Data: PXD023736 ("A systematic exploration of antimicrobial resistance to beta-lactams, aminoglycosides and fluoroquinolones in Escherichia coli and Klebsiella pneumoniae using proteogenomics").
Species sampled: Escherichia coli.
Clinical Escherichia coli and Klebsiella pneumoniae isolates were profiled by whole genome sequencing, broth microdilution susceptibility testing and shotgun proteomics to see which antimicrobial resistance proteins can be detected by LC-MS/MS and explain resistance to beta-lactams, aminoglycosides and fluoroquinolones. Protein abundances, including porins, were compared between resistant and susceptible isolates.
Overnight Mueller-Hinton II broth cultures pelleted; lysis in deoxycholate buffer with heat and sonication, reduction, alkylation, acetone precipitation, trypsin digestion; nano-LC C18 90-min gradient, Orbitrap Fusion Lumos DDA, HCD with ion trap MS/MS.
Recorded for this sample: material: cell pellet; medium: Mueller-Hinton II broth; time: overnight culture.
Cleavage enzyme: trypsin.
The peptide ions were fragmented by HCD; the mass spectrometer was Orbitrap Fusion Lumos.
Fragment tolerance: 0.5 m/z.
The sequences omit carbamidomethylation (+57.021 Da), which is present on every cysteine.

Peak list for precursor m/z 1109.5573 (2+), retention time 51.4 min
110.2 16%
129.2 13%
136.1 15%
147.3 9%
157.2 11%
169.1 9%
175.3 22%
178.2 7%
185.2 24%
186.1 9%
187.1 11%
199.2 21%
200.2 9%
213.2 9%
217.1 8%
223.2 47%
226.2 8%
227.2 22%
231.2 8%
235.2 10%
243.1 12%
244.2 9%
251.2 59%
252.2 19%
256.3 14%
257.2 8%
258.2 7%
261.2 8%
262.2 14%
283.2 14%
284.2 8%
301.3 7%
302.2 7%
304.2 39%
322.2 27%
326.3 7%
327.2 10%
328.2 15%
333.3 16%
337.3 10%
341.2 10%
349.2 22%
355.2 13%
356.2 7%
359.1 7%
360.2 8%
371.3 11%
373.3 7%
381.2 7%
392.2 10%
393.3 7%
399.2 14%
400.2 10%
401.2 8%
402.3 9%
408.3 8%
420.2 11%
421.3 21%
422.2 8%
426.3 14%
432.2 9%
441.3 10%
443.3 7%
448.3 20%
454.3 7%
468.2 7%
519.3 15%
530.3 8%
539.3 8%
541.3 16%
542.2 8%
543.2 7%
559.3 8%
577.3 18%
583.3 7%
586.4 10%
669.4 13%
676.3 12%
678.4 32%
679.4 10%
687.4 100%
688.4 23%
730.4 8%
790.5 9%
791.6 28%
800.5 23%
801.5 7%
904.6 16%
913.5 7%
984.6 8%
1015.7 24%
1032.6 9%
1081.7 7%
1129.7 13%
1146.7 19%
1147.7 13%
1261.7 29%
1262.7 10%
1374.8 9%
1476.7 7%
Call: LAADTEENIDNQLLTEVSSR [fairly high]
Modifications: none
Molecular formula: C91H152N26O38
Precursor mass error: +10.8 ppm
Matched intensity: 28%
Species: Escherichia coli
Residues whose order the peaks leave open: L1-A2, T5-E7
Fragment ions:
175.3 → y1
262.2 → y2
349.2 → y3
448.3 → y4
577.3 → y5
678.4 → y6
791.6 → y7
904.6 → y8
1032.6 → y9
1146.7 → y10
1261.7 → y11
1374.8 → y12
185.2 → b2
256.3 → b3
371.3 → b4
730.4 → b7
559.3 → y5-18
1015.7 → y9-17
1129.7 → y10-17
454.3 → b5-18
583.3 → b6-18
157.2 → a2 or y1-18
679.4 → y6 M+1
1147.7 → y10 M+1
1262.7 → y11 M+1